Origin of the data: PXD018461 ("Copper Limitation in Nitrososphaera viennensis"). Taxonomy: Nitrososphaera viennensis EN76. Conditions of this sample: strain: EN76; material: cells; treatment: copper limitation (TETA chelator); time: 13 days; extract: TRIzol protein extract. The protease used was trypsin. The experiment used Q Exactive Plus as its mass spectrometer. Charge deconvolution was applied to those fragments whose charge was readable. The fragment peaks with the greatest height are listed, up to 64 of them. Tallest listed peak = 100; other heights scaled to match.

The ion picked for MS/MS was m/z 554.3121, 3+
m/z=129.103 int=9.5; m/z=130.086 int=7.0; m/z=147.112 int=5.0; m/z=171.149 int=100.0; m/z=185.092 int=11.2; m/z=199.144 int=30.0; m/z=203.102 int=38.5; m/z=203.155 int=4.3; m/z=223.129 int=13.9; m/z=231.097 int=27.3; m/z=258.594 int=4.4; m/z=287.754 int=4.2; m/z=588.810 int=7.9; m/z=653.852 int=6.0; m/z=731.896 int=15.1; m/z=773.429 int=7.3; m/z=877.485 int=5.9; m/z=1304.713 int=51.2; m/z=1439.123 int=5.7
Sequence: VVASPPSHLMELPRK (high, 90%)
Modified residues: none | Elemental formula: C74H125N21O20S | Matched intensity: 67% | Bond coverage: 4 of 14 | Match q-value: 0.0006 | Protein match: Glycerol-1-phosphate dehydrogenase [NAD(P)+] (egsA, A0A060HFS1) | Location: 2-16 | Protein's organism: Nitrososphaera viennensis | Order not shown by the fragments: A3-S4, P5-L9, M10-R14
Peak labels:
| m/z | ion |
|---|---|
| 129.103 | y1-H2O |
| 130.086 | y1-NH3 |
| 147.112 | y1 |
| 171.149 | a2 |
| 185.092 | int(SP) |
| 199.144 | b2 |
| 731.896 | y13²⁺ |
| 773.429 | y6 |
| 1304.713 | y11 |